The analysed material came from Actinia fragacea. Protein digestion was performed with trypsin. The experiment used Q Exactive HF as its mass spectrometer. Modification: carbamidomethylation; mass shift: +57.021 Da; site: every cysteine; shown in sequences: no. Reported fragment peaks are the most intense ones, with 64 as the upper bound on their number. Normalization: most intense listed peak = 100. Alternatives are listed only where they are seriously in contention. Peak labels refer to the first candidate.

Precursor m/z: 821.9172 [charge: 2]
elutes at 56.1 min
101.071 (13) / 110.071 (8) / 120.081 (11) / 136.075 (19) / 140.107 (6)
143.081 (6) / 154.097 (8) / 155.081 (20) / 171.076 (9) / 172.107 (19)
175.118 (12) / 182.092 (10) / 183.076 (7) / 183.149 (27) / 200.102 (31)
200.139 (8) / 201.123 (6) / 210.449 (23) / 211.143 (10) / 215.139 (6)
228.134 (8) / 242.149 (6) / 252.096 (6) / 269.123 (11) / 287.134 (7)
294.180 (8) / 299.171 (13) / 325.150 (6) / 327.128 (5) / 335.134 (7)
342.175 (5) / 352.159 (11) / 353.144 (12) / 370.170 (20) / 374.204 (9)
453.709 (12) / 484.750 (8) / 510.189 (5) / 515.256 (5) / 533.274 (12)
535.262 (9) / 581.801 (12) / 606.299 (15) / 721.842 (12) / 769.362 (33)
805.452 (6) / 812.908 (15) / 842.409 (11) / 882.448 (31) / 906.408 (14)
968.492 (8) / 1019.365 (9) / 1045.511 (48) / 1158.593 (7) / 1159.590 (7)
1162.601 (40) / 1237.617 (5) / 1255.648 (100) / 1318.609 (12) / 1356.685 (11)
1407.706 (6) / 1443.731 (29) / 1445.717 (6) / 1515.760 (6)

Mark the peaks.
y1 +R = 175.118; y5 = 535.262; y6 +A = 606.299; y7 +Y = 769.362; y8 +L = 882.448; y9 +Y = 1045.511; y10 +I = 1158.593; y11 +P = 1255.648; y12 +T = 1356.685; y13 +S = 1443.731; b2 +QA = 200.102; b3 +S = 287.134; b2-H2O = 182.092; b2-NH3 = 183.076; b3-H2O = 269.123; b4-H2O = 370.170; a1 = 101.071; a2 = 172.107; prec-H2O^2 = 812.908; int. PI-CO = 183.149; int. PI = 211.143; int. PIY = 374.204; immonium Y = 136.075; y10 isotope = 1159.590

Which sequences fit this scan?
QASTPIYLYATAGMR
Probability: 98%
Next best: n/a

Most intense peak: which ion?
The ion at m/z 1255.648 is y11, corresponding to the last 11 residues (PIYLYATAGMR), charge 1+.

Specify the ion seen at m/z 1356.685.
m/z 1356.685, ion y12, the last 12 residues (TPIYLYATAGMR), charge 1+.

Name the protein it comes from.
Ectonucleoside triphosphate diphosphohydrolase 1-like (LOC116307079, A0A6P8IZV8, Actinia tenebrosa), residues 104 to 118.

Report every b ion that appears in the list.
b2 and b3.